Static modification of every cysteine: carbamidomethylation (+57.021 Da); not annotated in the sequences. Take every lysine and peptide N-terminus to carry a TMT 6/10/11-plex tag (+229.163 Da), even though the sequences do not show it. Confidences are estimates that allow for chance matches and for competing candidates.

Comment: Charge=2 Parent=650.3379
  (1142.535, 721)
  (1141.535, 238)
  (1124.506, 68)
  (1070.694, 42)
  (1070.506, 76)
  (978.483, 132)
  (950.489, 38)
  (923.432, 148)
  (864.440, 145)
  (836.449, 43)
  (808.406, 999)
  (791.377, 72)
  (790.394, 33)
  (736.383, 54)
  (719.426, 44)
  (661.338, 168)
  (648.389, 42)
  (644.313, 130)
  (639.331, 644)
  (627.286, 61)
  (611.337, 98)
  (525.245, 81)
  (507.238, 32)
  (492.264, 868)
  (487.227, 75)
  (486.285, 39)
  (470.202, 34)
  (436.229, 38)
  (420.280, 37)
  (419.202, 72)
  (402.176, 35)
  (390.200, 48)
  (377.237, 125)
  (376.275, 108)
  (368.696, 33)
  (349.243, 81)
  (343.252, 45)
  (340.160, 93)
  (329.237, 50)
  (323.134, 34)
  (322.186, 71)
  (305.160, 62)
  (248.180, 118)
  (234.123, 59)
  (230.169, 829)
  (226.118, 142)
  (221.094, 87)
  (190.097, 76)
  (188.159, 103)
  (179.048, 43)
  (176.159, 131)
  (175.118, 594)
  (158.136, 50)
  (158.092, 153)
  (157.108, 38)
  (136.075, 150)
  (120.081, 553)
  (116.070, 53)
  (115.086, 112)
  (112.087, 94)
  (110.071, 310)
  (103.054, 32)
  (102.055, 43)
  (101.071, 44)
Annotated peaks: 175.12 = y_1 | 322.19 = y_2 | 436.23 = y_3 | 661.34 = y_5 | 808.41 = y_6 | 923.43 = y_7 | 377.24 = b_1 | 492.26 = b_2 | 639.33 = b_3 | 736.38 = b_4 | 864.44 = b_5 | 978.48 = b_6 | 157.11 = y_1-H2O | 158.09 = y_1-NH3 | 305.16 = y_2-NH3 | 419.20 = y_3-NH3 | 644.31 = y_5-NH3 | 791.38 = y_6-NH3 | 349.24 = a_1 | 611.34 = a_3 | 836.45 = a_5 | 950.49 = a_6 | 226.12 = PQ internal | 340.16 = PQN internal | 487.23 = FPQN internal | 101.07 = imm. Q | 112.09 = imm. R-NH3 | 120.08 = imm. F | 230.17 = whole tag
Putative IDs:
* FDFPQNFR (firm)
Formula: C59[13C]4H87N14[15N]O15 | Error: +0.1 ppm | Source protein: Dicer 1 (U3MHS9) | Measured neutral mass: 1298.661 Da | Order taken from the database: none

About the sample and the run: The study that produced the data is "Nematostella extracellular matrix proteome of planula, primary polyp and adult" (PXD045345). The biological source of the sample is Nematostella vectensis. Protease: trypsin. The experiment used Q Exactive as its mass spectrometer.